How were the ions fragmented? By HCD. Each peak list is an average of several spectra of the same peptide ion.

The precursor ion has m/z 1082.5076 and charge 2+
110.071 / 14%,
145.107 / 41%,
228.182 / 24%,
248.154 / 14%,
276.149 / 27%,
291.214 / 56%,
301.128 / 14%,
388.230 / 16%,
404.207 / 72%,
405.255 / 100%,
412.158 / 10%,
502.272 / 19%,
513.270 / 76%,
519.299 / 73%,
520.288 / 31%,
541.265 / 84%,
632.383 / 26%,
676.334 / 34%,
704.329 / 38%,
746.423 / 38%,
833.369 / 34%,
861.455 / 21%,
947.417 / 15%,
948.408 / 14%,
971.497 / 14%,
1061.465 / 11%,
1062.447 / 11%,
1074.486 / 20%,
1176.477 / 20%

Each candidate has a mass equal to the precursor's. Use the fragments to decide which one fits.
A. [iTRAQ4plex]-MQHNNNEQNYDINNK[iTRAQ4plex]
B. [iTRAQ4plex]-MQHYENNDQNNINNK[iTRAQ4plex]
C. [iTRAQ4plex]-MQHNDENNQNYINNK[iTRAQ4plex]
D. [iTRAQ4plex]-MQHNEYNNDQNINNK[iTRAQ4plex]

Choice B, [iTRAQ4plex]-MQHYENNDQNNINNK[iTRAQ4plex].

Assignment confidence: 0.99
Marked peaks: 291.214 is y1 | 405.255 is y2 | 519.299 is y3 | 632.383 is y4 | 746.423 is y5 | 276.149 is b1 | 404.207 is b2 | 541.265 is b3 | 704.329 is b4 | 833.369 is b5 | 947.417 is b6 | 1176.477 is b8 | 388.230 is y2-NH3 | 502.272 is y3-NH3 | 971.497 is y7-NH3 | 248.154 is a1 | 513.270 is a3 | 676.334 is a4 | 301.128 is HY internal | 110.071 is imm(H) | 145.107 is tag ion | 948.408 is b6 iso1